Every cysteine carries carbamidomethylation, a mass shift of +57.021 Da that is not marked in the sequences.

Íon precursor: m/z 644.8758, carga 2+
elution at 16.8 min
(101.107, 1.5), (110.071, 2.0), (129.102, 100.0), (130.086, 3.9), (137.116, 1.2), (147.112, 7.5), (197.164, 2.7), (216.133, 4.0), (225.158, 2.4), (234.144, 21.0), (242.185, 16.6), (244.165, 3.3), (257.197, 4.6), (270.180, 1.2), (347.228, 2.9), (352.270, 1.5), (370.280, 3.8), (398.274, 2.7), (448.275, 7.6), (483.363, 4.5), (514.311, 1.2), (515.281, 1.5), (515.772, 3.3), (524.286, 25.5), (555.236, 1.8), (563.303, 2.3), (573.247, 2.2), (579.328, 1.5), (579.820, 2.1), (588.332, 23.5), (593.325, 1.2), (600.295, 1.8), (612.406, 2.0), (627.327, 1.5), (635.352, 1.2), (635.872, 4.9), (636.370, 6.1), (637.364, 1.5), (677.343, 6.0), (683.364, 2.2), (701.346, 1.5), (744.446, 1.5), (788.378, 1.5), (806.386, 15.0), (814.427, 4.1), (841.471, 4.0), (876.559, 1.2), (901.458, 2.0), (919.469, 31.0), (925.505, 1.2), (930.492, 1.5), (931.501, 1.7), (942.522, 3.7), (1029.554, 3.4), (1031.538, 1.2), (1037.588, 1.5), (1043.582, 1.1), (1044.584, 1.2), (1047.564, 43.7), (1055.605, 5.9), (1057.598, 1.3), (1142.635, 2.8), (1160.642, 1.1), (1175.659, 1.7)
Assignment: IKKLENDTISK (0.99)
Theoretical neutral mass: 1287.7398 Da | Precursor error: -2.1 ppm | Matched intensity: 89% | Bond coverage: 10 of 10 | Protein: Coiled-coil domain-containing protein 6 (CCDC6, Q16204) | Protein positions: 178-188
Labelled peaks: [(101.11, "immonium K"), (129.10, "y1-H2O"), (130.09, "y1-NH3"), (147.11, "y1"), (216.13, "y2-H2O"), (225.16, "b2-NH3"), (234.14, "y2"), (242.19, "b2"), (257.20, "internal-KK"), (347.23, "y3"), (352.27, "b3-H2O"), (370.28, "b3"), (448.28, "y4"), (483.36, "b4"), (515.28, "y9-H2O^2+"), (515.77, "y9-NH3^2+"), (524.29, "y9^2+"), (563.30, "y5"), (579.33, "y10-H2O^2+"), (579.82, "y10-NH3^2+"), (588.33, "y10^2+"), (612.41, "b5"), (635.87, "prec-H2O^2+"), (636.37, "prec-H2O^2+ iso1"), (677.34, "y6"), (788.38, "y7-H2O"), (806.39, "y7"), (841.47, "b7"), (901.46, "y8-H2O"), (919.47, "y8"), (942.52, "b8"), (1029.55, "y9-H2O"), (1037.59, "b9-H2O"), (1047.56, "y9"), (1055.61, "b9"), (1142.64, "b10"), (1175.66, "y10")]

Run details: Sample from Homo sapiens. Conditions of this sample: extract: whole proteome; method: triplex SILAC (light/medium/heavy), basic reversed-phase fractionation, Q Exactive; silac mix: light lenalidomide 1 uM, medium lenalidomide 10 uM, heavy DMSO; fraction: 15. Peptides were produced with trypsin as the protease. Note that fragmentation was by HCD.